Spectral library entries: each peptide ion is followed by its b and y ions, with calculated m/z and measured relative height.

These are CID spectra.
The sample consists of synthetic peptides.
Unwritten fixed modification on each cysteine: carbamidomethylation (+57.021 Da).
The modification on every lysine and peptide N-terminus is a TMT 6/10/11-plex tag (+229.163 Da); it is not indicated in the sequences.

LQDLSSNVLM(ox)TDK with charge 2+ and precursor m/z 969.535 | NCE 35
376.276 56 y1
586.340 100 b3
699.424 22 b4
786.456 11 b5
852.470 11 y5
951.538 11 y6
1086.599 22 b8
1199.683 22 b9
1239.645 22 y9
1352.729 33 y10
1562.793 33 b12

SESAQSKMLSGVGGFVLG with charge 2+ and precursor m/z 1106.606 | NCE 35
446.245 5 b2
492.282 1 y5
533.277 4 b3
549.303 2 y6
604.314 4 b4
648.372 1 y7
697.407 2 y12++
705.393 3 y8
710.897 18 b9++
732.373 7 b5
740.923 2 y13++
754.413 9 b10++
782.924 28 b11++
792.425 3 y9
804.953 6 y14++
819.405 14 b6
832.458 52 b12++
840.471 1 y15++
860.969 24 b13++
883.987 6 y16++
889.480 54 b14++
905.509 7 y10
948.509 5 y17++
963.014 88 b15++
1012.548 100 b16++
1036.550 5 y11
1069.090 81 b17++
1176.662 7 b7
1307.703 7 b8
1393.807 2 y12
1420.787 10 b9
1480.839 6 y13
1507.819 5 b10
1564.840 3 b11
1663.909 4 b12
1720.930 2 b13
1766.967 4 y16
1925.020 1 b15

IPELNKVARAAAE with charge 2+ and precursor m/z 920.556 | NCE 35
343.254 26 b1
344.193 3 y7++
517.273 2 y5
569.350 8 b3
588.310 3 y6
626.905 2 b7++
636.385 11 y10++
662.424 3 b8++
682.434 2 b4
687.378 3 y7
740.474 17 b9++
749.433 87 y12++
775.993 7 b10++
796.477 4 b5
811.511 30 b11++
847.030 34 b12++
1044.636 4 y8
1153.734 3 b6
1158.679 6 y9
1252.803 3 b7
1271.763 11 y10
1323.840 4 b8
1400.806 2 y11
1479.941 3 b9
1497.859 100 y12

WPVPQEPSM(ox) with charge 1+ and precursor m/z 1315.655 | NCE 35
416.250 10 b1
479.181 1 y4
513.302 4 b2
612.371 70 b3
704.292 56 y6
803.360 2 y7
837.482 17 b5
900.413 52 y8
966.525 100 b6
1063.577 2 b7
1150.609 63 b8

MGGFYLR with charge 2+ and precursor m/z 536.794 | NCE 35
175.119 24 y1
288.203 2 y2
361.211 16 b1
418.232 5 b2
451.266 3 y3
475.254 10 b3
598.335 2 y4
622.322 54 b4
655.356 6 y5
712.378 43 y6
785.385 100 b5
898.469 55 b6

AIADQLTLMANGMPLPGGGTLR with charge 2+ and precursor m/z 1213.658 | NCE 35
414.291 15 b2
446.272 1 y4
485.328 10 b3
503.294 4 y5
560.315 4 y6
600.355 80 b4
657.368 52 y7
728.414 33 b5
742.889 2 y15++
770.452 3 y8
793.413 1 y16++
841.498 32 b6
849.955 4 y17++
867.505 100 y9
913.984 4 y18++
942.546 32 b7
971.498 2 y19++
998.545 13 y10
1007.016 4 y20++
1055.630 72 b8
1063.558 3 y21++
1169.609 52 y12
1186.670 43 b9
1240.647 50 y13
1257.707 23 b10
1371.687 73 y14
1428.772 19 b12
1484.771 24 y15
1559.812 39 b13
1585.819 39 y16
1656.865 3 b14
1698.903 17 y17
1769.949 20 b15
1826.962 39 y18
1867.002 1 b16
1924.023 2 b17
1941.989 10 y19

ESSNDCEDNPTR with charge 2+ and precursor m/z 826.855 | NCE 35
359.213 5 b1
366.170 2 y6++
373.219 5 y3
446.245 3 b2
487.262 92 y4
503.698 2 y8++
533.277 3 b3
602.289 8 y5
604.236 3 y10++
647.320 3 b4
647.752 2 y11++
731.332 19 y6
762.347 70 b5
891.362 48 y7
1006.389 4 y8
1051.420 4 b7
1166.447 100 b8
1207.464 2 y10
1280.490 16 b9
1294.496 14 y11
1478.590 5 b11